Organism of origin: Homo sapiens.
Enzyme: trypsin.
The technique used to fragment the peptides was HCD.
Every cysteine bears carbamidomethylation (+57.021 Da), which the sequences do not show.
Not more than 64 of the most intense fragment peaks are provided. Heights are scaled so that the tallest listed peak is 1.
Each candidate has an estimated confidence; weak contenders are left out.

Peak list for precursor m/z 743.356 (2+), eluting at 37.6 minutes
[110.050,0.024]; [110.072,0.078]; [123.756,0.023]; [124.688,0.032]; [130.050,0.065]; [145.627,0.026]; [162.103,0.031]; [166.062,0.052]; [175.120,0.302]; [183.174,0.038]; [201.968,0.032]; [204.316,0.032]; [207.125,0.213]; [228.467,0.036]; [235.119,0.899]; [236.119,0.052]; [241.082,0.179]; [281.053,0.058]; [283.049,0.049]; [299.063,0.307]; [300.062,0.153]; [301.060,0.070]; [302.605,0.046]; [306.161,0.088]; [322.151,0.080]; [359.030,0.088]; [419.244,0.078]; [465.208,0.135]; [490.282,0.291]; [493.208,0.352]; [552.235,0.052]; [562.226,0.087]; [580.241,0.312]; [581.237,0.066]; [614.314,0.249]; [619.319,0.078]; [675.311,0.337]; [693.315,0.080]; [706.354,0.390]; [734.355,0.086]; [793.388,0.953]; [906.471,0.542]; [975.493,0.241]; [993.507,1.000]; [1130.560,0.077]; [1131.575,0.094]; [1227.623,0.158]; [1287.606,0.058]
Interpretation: [Acetyl]-SEPHSLSSEALMR
Conf.: firm, 99%
Also possible: -
PTMs: acetylation on the N-terminus | Chemical formula: C61H100N18O23S | Calculated monoisotopic mass: 1484.6929 Da | Share of listed intensity explained: 84% | Taxon: Homo sapiens
What each peak is: 993.507 (y9), 793.388 (y7), 235.119 (internal-PH), 906.471 (y8), 706.354 (y6), 493.208 (b4), 675.311 (b6-H2O), 580.241 (b5), 175.120 (y1), 490.282 (y4), 614.314 (y11(2+)), 975.493 (y9-H2O), 207.125 (internal-PH-CO), 241.082 (b2-H2O), 1227.623 (y11), 465.208 (a4), 306.161 (y2), 562.226 (b5-H2O), 734.355 (parent-H2O(2+)), 693.315 (b6), 322.151 (internal-PHS), 419.244 (y3), 619.319 (y5), 110.072 (imm H), 1130.560 (y10), 130.050 (b1)